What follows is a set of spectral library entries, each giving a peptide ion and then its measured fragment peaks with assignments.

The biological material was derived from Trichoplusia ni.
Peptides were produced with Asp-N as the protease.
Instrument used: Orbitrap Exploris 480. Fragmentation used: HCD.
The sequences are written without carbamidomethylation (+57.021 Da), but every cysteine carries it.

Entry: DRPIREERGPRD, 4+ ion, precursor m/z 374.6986
(127.087,17),(129.102,17)
(134.045,15) = y1,(158.056,35)
(175.119,35),(183.150,18)
(194.103,35) = y3++,(222.614,17) = y4++
(227.642,59),(241.166,47)
(241.646,22),(243.151,19)
(246.157,16),(254.162,25)
(255.109,101) = b2-NH3,(272.136,79) = b2
(290.147,24) = y2,(300.665,51) = y5++
(307.672,46),(312.702,15)
(317.185,124),(317.436,59)
(319.691,47) = b5++,(329.194,20)
(331.180,65),(331.431,35)
(341.440,49),(341.687,73)
(341.936,42),(342.529,15)
(345.533,58),(345.942,999) = y11++++
(346.193,655) = y11++++ 13C,(348.687,20)
(351.180,72) = b3-H2O,(351.429,70)
(351.522,38) = b8+++,(355.436,28)
(355.684,40),(355.932,17)
(359.446,28),(359.540,51)
(359.937,167),(360.187,127)
(360.888,19),(361.535,21)
(364.216,20),(365.185,185) = y6++
(368.884,134),(369.189,36) = b3
(370.443,114) = prec-NH3++++,(370.546,52)
(370.691,58) = prec-NH3++++ 13C,(376.536,32) = y9+++
(384.211,54) = b6++,(387.199,49) = y3
(391.220,27),(392.232,40)
(402.894,32),(403.210,60)
(408.558,39),(408.887,324) = y10+++
(410.899,16),(416.903,30)
(420.702,31) = y7-H2O++,(429.706,84) = y7++
(434.700,18),(434.733,17)
(435.565,15),(440.909,17)
(441.238,68),(441.731,20)
(444.220,90) = y4,(448.733,44) = b7++
(454.208,21),(454.278,18) = a4
(455.244,86),(457.247,62)
(460.282,15),(469.273,20)
(477.784,15),(479.256,15)
(482.276,28) = b4,(483.284,47)
(487.913,21),(490.281,51)
(493.587,146),(496.291,16) = int(PIRE)
(499.245,84) = y8-NH3++,(504.298,50)
(505.773,24),(526.310,15)
(538.809,66),(539.308,75)
(546.787,17) = b9-NH3++,(555.786,41) = y9-NH3++
(583.301,19) = y5-NH3,(596.330,24)
(604.314,58) = y10-NH3++,(623.365,16)
Assignment confidence: near certain

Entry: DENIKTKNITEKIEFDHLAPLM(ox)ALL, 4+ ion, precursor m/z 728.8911
(120.081,143) = F immonium,(124.480,69)
(129.103,227),(130.066,84)
(132.102,228) = y1,(150.306,69)
(159.092,189),(175.119,82)
(183.149,125) = int(PL-CO),(185.129,71) = int(LA)
(211.144,127) = int(PL),(220.544,69)
(245.077,100) = b2,(245.187,239) = y2
(256.617,66),(256.900,67)
(265.449,68),(355.222,389)
(358.180,399) = int(PLM(ox)),(359.121,193) = b3
(364.587,75),(387.190,102)
(429.216,168) = int(APLM(ox)),(500.270,109) = int(EKIE)
(560.796,207),(585.061,200)
(606.112,83),(612.386,283)
(636.090,92),(643.833,91) = b11++
(676.683,113),(677.355,128)
(686.016,450) = b17+++,(692.415,76)
(695.420,81),(707.888,93) = b12++
(708.383,107),(709.438,562)
(714.378,155),(721.368,90)
(723.024,161),(723.711,454) = b18+++
(733.386,82),(738.061,79)
(741.727,119),(747.391,999) = b19+++
(774.074,90),(779.743,277) = b20+++
(808.107,251),(817.436,472) = b21+++
(823.480,171),(826.403,120)
(845.121,84),(863.444,83)
(866.451,136) = b22+++,(866.784,359) = b22+++ 13C
(883.472,83),(884.973,81)
(890.133,115) = b23+++,(916.932,89)
(959.992,139) = b16++,(1028.528,160) = b17++
(1056.556,90) = b9,(1085.077,161) = b18++
(1085.566,236),(1099.095,75)
(1106.587,117),(1112.084,144) = b19-NH3++
(1120.582,775) = b19++,(1184.584,93)
(1225.646,117) = b21++,(1226.657,195)
(1894.391,81),(2006.514,96)
(2431.333,79),(2537.681,79)
Assignment confidence: near certain